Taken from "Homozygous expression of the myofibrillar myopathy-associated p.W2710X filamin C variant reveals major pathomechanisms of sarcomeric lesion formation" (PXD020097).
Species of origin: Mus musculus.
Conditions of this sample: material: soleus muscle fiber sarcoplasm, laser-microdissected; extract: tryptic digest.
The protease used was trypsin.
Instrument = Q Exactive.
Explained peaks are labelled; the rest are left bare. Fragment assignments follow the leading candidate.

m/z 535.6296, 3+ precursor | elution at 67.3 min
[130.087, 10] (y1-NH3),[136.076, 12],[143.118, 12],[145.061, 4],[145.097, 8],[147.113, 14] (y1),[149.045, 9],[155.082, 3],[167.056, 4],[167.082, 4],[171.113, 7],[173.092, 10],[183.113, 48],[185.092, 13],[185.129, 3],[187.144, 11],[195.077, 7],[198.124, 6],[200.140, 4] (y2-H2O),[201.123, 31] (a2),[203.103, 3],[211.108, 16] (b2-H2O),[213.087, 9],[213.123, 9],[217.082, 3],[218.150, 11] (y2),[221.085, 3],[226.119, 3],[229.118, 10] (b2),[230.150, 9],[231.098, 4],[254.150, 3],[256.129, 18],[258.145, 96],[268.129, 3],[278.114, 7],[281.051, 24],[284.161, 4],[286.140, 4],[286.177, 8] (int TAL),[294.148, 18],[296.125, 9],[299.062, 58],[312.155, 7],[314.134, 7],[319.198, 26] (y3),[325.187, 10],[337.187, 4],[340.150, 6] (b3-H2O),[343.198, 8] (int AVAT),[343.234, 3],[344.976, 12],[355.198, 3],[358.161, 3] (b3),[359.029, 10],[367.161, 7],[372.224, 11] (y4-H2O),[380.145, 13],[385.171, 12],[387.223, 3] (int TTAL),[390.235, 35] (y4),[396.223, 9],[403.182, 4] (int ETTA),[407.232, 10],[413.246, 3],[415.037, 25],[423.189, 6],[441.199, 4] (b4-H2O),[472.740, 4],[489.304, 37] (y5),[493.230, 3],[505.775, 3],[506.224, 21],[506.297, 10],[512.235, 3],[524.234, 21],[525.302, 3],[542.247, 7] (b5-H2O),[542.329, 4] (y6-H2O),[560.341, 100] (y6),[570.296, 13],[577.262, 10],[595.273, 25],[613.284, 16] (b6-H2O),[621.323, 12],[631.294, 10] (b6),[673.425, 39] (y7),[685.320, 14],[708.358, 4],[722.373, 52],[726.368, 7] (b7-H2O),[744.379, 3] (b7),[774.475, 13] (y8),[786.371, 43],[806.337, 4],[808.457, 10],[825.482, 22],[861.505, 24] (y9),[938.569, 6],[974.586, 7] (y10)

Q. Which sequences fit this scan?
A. EVETTALSTIAVATAK (99%)